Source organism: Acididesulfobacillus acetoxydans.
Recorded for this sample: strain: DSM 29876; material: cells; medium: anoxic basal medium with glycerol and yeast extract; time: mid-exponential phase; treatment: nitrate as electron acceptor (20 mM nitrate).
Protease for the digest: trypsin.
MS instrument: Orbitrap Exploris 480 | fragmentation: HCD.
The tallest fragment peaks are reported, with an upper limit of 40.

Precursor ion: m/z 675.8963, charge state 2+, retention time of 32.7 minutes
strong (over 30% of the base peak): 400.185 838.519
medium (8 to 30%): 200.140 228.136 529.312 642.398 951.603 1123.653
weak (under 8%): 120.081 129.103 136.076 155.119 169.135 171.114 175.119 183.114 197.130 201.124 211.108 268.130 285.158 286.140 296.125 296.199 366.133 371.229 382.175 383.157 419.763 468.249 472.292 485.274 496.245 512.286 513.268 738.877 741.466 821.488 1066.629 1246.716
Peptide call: NLGDIPVLGPSLR, confident
Formula: C60H103N17O18 | Calculated monoisotopic mass: 1349.7667 Da | Precursor mass error: +8.4 ppm | Matched intensity: 93% | Backbone bonds with an ion: 9 of 12 | Protein's organism: Acididesulfobacillus acetoxydans
Peak annotations:
175.119,y1 +R
472.292,y4 +PSL
529.312,y5 +G
642.398,y6 +L
741.466,y7 +V
838.519,y8 +P
419.763,y8(2+)
951.603,y9 +I
1066.629,y10 +D
1123.653,y11 +G
228.136,b2 +NL
285.158,b3 +G
400.185,b4 +D
513.268,b5 +I
512.286,y5-NH3
821.488,y8-NH3
211.108,b2-NH3
268.130,b3-NH3
382.175,b4-H2O
383.157,b4-NH3
496.245,b5-NH3
200.140,a2
485.274,a5
169.135,int. PV-CO
171.114,int. LG
183.114,int. SL-H2O
197.130,int. PV
201.124,int. SL
286.140,int. LGD